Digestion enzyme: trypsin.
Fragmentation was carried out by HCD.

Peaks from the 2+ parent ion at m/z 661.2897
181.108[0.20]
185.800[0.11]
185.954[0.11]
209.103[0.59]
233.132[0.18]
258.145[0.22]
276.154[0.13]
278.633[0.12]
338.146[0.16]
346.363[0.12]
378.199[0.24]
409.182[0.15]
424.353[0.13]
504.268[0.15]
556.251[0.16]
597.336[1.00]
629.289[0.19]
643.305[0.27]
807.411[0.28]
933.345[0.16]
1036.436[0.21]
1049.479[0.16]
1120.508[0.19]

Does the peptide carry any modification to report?
Yes. To report: oxidation on M6.

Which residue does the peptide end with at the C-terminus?
Lysine, symbol K.

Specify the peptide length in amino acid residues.
The peptide has 11 residues.

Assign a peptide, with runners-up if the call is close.
HAEAFM[+15.9949]DDIEK (99%)

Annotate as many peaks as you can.
181.11 -> a2 | 209.10 -> b2 | 258.15 -> y2-H2O | 276.15 -> y2 | 278.63 -> b5²⁺ | 338.15 -> b3 | 409.18 -> b4 | 504.27 -> y4 | 556.25 -> b5 | 629.29 -> parent-CH4SO²⁺ | 933.35 -> b8 | 1049.48 -> y9-CH4SO

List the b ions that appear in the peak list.
b2, b3, b4, b5 and b8.

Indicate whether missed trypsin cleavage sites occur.
No missed cleavages.

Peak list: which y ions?
y2 and y4.